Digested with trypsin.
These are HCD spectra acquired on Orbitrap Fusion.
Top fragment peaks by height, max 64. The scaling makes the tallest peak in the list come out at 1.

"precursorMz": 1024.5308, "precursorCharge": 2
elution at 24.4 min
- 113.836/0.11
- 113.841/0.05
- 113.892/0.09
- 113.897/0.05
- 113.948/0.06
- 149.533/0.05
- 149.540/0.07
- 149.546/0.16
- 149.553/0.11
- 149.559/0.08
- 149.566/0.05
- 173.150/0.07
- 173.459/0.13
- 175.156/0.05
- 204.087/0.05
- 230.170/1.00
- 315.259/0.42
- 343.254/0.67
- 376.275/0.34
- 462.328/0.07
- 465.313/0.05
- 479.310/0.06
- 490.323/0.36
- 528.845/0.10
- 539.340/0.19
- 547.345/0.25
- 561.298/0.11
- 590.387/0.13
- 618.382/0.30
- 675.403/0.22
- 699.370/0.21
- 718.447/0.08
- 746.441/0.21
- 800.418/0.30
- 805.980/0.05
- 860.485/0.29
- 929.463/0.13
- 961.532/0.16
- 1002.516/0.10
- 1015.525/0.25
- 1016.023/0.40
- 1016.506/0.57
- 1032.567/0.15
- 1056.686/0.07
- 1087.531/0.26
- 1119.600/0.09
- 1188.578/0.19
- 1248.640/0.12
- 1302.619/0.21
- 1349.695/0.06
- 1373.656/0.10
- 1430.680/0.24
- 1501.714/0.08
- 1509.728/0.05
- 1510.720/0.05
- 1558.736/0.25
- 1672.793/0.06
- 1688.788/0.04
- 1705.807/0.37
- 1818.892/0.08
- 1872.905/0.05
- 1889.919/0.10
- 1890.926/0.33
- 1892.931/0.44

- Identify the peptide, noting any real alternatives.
  (tmt)-IFGAGANTASETC(cam)YK(tmt) 0.99

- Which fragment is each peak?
  230.170 -> tag ion, 343.254 -> b1, 315.259 -> a1, 1016.023 -> parent-NH3++, 1705.807 -> y14, 490.323 -> b2, 376.275 -> y1, 618.382 -> b4, 800.418 -> y4, 860.485 -> b7, 1087.531 -> y7, 1558.736 -> y13, 547.345 -> b3, 1015.525 -> parent-H2O++, 1430.680 -> y11, 675.403 -> b5, 699.370 -> y3, 746.441 -> b6, 1302.619 -> y9, 539.340 -> y2, 1188.578 -> y8, 961.532 -> b8, 1032.567 -> b9, 929.463 -> y5, 590.387 -> a4, 1248.640 -> b11, 1373.656 -> y10, 1119.600 -> b10, 1501.714 -> y12, 718.447 -> a6, 462.328 -> a2, 1349.695 -> b12, 1672.793 -> b14, 1510.720 -> b13 isotope, 1509.728 -> b13, 1688.788 -> y14-NH3

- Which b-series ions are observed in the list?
  b1, b2, b3, b4, b5, b6, b7, b8, b9, b10, b11, b12, b13 and b14.

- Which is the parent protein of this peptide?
  Disintegrin and metalloproteinase domain-containing protein 29 (ADAM29, Q9UKF5), residues 508 to 522.